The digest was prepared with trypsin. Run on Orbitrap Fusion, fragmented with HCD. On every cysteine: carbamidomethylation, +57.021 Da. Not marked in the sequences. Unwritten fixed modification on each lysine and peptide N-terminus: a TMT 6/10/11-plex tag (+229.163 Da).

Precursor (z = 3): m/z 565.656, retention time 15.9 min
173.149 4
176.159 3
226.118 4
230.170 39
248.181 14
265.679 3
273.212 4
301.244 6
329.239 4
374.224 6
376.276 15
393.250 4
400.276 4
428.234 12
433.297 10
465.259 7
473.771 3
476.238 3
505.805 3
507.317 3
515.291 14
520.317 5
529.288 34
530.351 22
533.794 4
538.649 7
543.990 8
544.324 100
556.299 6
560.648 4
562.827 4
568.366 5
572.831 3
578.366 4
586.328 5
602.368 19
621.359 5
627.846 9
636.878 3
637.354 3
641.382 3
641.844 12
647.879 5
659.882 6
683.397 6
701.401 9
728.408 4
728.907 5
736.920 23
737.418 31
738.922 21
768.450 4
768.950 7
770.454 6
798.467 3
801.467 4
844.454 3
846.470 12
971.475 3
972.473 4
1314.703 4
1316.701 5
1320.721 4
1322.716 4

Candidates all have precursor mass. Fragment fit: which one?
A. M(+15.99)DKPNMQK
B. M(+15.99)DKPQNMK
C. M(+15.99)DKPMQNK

B = M(+15.99)DKPQNMK. Series b and y, matched ions: 5 for A, 7 for B and 5 for C.

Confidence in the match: high
Assignments: whole tag = 230.170; y1 = 376.276; b2-CH4SO = 428.234; b4-NH3^2+ = 465.259; b4^2+ = 473.771; y2 = 507.317; b5-NH3^2+ = 529.288; precursor-CH4SO^3+ = 544.324; y6^2+ = 602.368; y3 = 621.359; y7^2+ = 659.882; y5 = 846.470